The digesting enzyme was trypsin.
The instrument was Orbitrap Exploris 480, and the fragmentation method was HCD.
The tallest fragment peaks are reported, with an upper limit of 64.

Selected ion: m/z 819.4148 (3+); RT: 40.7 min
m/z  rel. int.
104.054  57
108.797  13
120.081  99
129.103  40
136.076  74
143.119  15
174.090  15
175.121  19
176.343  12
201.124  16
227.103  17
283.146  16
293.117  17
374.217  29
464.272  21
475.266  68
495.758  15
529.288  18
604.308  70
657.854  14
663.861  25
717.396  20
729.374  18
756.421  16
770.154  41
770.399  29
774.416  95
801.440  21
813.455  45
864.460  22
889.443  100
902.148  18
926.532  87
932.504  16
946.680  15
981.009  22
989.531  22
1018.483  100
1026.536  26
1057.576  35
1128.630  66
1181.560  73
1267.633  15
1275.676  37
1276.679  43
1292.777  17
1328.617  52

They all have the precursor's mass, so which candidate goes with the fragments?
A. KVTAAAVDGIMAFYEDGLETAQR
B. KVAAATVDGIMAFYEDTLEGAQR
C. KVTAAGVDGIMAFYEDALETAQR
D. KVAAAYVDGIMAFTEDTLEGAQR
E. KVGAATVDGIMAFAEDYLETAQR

A, sequence KVTAAAVDGIMAFYEDGLETAQR.

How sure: 0.99
Matched peaks: 889.443 is y8, 1018.483 is y9, 120.081 is imm F, 774.416 is y7, 926.532 is b10, 136.076 is imm Y, 1181.560 is y10, 604.308 is y5, 475.266 is y4, 1128.630 is b12, 104.054 is imm M, 1328.617 is y11, 813.455 is b9, 1276.679 is b13 isotope, 1275.676 is b13, 1057.576 is b11, 374.217 is y3, 717.396 is y6, 175.121 is y1, 529.288 is b11++, 293.117 is int YE, 201.124 is int VT, 756.421 is b8